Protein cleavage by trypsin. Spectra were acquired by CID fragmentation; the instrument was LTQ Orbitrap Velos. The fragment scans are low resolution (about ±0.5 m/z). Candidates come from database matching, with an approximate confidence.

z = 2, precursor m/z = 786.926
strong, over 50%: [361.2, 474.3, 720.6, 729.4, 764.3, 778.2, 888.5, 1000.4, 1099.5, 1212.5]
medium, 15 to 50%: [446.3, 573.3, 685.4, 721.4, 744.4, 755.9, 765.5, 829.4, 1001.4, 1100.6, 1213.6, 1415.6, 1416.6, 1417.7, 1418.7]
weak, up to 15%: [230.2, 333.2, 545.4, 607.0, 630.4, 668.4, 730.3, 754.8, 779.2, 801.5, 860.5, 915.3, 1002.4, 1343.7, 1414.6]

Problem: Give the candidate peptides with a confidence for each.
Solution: (tmt)-MIVGNGSPNLARD (99%)

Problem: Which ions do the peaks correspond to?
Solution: 685.4 y6+; 829.4 y8+; 1000.4 y10+; 1099.5 y11+; 1212.5 y12+; 607.0 y12++; 573.3 b3+; 630.4 b4+; 744.4 b5+; 801.5 b6+; 888.5 b7+; 720.6 b12++; 668.4 y6-NH3+; 333.2 a1+; 446.3 a2+; 545.4 a3+; 860.5 a7+; 361.2 y3+ or b1+; 474.3 y4+ or b2+; 778.2 precursor-H2O++; 1001.4 y10+ isotope; 1100.6 y11+ isotope; 1213.6 y12+ isotope

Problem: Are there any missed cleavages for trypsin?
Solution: It contains 1, located after R12.

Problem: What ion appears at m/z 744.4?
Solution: m/z 744.4 is labelled b5+, which refers to the first 5 residues (MIVGN), charge 1+.

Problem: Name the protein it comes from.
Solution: Glycerol-3-phosphate acyltransferase 3 (Gpat3, Q8C0N2), residues 426 to 438.

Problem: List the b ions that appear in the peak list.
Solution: b3, b4, b5, b6, b7 and b12.